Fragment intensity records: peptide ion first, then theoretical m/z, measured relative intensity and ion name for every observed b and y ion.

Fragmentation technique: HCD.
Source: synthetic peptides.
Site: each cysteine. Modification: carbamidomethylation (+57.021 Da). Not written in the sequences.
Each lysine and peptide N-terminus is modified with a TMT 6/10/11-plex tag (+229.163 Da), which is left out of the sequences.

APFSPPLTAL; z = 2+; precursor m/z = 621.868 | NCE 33
132.102;0.050 [y1] 203.139;0.130 [y2] 301.207;0.140 [b1]
304.187;0.060 [y3] 398.260;0.010 [b2] 514.324;0.020 [y5]
545.328;0.150 [b3] 611.376;0.170 [y6] 632.361;1.000 [b4]
729.413;0.020 [b5] 939.550;0.160 [b7] 1040.598;0.050 [b8]
1111.635;0.010 [b9]

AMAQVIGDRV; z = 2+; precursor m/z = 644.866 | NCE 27
274.187;1.000 [y2] 301.207;0.310 [b1] 389.214;0.030 [y3]
432.248;0.190 [b2] 446.236;0.090 [y4] 503.285;0.110 [b3]
586.326;0.540 [b9²⁺] 631.344;0.190 [b4] 658.388;0.070 [y6]
730.412;0.300 [b5] 786.447;0.070 [y7] 843.496;0.200 [b6]
857.484;0.110 [y8] 900.517;0.040 [b7] 988.524;0.170 [y9]
1015.544;0.440 [b8]

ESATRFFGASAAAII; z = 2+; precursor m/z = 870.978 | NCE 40
132.102;0.030 [y1] 245.186;0.090 [y2] 359.213;0.130 [b1]
446.245;0.060 [b2] 517.282;0.070 [b3] 534.787;0.020 [b7²⁺]
563.298;0.060 [b8²⁺] 598.817;0.070 [b9²⁺] 618.330;0.050 [b4]
642.333;0.520 [b10²⁺] 677.851;0.830 [b11²⁺] 691.875;0.020 [y14²⁺]
713.370;1.000 [b12²⁺] 748.888;0.350 [b13²⁺] 774.431;0.020 [b5]
805.430;0.020 [b14²⁺] 1068.568;0.010 [b7] 1125.589;0.010 [b8]
1224.674;0.010 [y12] 1283.658;0.020 [b10] 1354.695;0.030 [b11]
1382.743;0.020 [y14] 1425.732;0.050 [b12] 1496.770;0.030 [b13]